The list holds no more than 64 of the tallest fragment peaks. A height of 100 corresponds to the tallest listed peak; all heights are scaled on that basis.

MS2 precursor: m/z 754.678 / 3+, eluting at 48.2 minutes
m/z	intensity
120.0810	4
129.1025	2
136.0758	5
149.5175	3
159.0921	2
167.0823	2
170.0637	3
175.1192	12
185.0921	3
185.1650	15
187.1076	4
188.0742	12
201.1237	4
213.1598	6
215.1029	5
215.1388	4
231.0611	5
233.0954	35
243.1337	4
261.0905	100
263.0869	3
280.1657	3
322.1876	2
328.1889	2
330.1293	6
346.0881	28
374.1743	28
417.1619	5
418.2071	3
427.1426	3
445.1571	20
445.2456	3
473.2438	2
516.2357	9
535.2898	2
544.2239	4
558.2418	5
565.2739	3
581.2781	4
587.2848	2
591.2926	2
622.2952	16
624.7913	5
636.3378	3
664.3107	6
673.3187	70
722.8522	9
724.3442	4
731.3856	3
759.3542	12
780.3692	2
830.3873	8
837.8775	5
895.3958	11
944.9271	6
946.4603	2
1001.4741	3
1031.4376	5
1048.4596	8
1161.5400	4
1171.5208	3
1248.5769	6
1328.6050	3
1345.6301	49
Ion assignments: 175.1192 [y1 +R], 418.2071 [y3 +QD], 565.2739 [y4 +F], 622.2952 [y5 +G], 759.3542 [y6 +H], 830.3873 [y7 +A], 1048.4596 [y8 +W(+31.99)], 1161.5400 [y9 +L], 581.2781 [y9^2], 1248.5769 [y10 +S], 624.7913 [y10^2], 1345.6301 [y11 +P], 673.3187 [y11^2], 722.8522 [y12^2 +V], 780.3692 [y13^2 +D], 837.8775 [y14^2 +D], 895.3958 [y15^2 +D], 944.9271 [y16^2 +V], 1001.4741 [y17^2 +I], 261.0905 [b2 +ME], 374.1743 [b3 +I], 473.2438 [b4 +V], 1031.4376 [y8-NH3], 1328.6050 [y11-NH3], 664.3107 [y11-H2O^2], 233.0954 [a2], 445.2456 [a4], 167.0823 [internal-PS-H2O], 185.0921 [internal-PS], 185.1650 [internal-IV-CO], 187.1076 [internal-VD-CO], 201.1237 [internal-SL], 213.1598 [internal-IV], 215.1029 [internal-VD], 215.1388 [internal-EI-CO], 231.0611 [internal-DD], 243.1337 [internal-EI], 328.1889 [internal-IVD], 330.1293 [internal-VDD], 346.0881 [internal-DDD], 445.1571 [internal-VDDD], 587.2848 [internal-PSLW(+31.99)A], 724.3442 [internal-PSLW(+31.99)AH], 120.0810 [F immonium], 159.0921 [W immonium]
Proposed peptides: {"MEIVDDDVPSLW(+31.99)AHGFQDR": "highly likely"}
Intensity explained: 88%
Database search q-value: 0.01
Species: Bos taurus
Neutral mass: 2261.012 Da

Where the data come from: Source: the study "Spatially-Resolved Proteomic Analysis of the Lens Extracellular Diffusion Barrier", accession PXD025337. Material from Bos taurus was analysed. Sample details: material: lens cortex (laser capture microdissected). Proteins were proteolysed with trypsin. Acquisition: HCD on Q Exactive Plus.